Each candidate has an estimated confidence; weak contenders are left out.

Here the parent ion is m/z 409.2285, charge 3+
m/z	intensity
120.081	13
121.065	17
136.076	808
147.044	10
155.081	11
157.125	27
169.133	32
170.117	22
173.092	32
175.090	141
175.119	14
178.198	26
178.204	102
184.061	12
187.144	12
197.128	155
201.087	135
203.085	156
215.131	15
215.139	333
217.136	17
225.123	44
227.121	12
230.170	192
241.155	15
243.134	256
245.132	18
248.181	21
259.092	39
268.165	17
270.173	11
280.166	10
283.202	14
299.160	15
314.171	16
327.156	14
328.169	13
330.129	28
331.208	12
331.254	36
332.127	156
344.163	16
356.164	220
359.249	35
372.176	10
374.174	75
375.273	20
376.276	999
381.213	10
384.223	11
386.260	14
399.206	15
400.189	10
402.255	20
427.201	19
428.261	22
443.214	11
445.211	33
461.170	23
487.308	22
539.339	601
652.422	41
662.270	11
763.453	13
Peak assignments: {"136.076": "immonium Y", "173.092": "int(AE-CO)", "175.090": "int(MA-CO)", "201.087": "int(AE)", "203.085": "int(MA)", "215.139": "a(2)+", "217.136": "int(IM-CO)", "225.123": "b(2)-H2O+", "230.170": "tag ion", "243.134": "b(2)+", "245.132": "int(IM)", "270.173": "y(2)++", "314.171": "int(AEI)", "332.127": "int(MAE)", "356.164": "b(3)-H2O+", "359.249": "y(1)-NH3+", "374.174": "b(3)+", "376.276": "y(1)+", "427.201": "b(4)-H2O+", "445.211": "b(4)+", "539.339": "y(2)+", "652.422": "y(3)+", "763.453": "y(4)-H2O+"}
Peptide call: EIMAEIYK[TMT6plex] [confident, 99%]
Mods: a TMT 6/10/11-plex tag on K8; Molecular formula: C53[13C]4H93N10[15N]O16S; Monoisotopic mass: 1224.6627 Da; Precursor mass error: +0.8 ppm; Bond coverage: 6 of 7; Source protein: Cathepsin B (Ctsb, P10605); Taxon: Mus musculus; Neutral mass: 1224.664 Da; Residues whose order the peaks leave open: E1-I2

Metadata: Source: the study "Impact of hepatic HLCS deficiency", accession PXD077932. The biological source of the sample is Mus musculus. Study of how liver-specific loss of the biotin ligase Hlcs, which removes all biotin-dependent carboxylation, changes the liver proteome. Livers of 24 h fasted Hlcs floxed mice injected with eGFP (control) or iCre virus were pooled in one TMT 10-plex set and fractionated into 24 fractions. Recorded for this sample: run type: fraction series; material: liver; genotype: Hlcs floxed; time: 24 h fasted; tmt mix: eGFP-injected control and iCre-injected Hlcs liver knockout; fraction: 21. Proteins were cut into peptides with trypsin. MS2 spectra: HCD, acquired on Orbitrap Fusion Lumos.